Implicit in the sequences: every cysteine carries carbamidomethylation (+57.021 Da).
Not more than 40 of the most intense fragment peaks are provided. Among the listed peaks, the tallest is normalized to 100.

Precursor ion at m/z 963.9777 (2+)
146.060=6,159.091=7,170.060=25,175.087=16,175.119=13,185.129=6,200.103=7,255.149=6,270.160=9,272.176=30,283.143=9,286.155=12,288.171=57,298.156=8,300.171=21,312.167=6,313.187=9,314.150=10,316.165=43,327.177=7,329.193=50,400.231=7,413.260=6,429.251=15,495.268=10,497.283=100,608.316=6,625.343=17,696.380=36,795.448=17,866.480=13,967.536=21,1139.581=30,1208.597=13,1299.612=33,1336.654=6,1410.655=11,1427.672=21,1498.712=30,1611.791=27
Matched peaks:
175.119	y1
329.193	y3
400.231	y4
497.283	y5
625.343	y6
696.380	y7
795.448	y8
866.480	y9
967.536	y10
1139.581	y12
1299.612	y13
1427.672	y14
1498.712	y15
1611.791	y16
316.165	b2
429.251	b3
312.167	y3-NH3
608.316	y6-NH3
1410.655	y14-NH3
298.156	b2-H2O
175.087	a1
288.171	a2
185.129	int(LA)
200.103	int(AQ)
313.187	int(LAQ)
159.091	imm(W)
Leading candidate: W(+15.99)ILAQCGDTAVAQPAPGR
Confidence: likely, 65%
Also possible: none in contention
Neutral mass: 1925.941 Da

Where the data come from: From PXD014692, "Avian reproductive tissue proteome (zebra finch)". The sample under study is from Taeniopygia guttata. Sample conditions: run type: fraction series; extract: RIPA buffer protein extract, SDS-PAGE in-gel tryptic digest. Proteins were subjected to digestion with trypsin. The mass spectrometer used was Q Exactive, with HCD as the fragmentation method.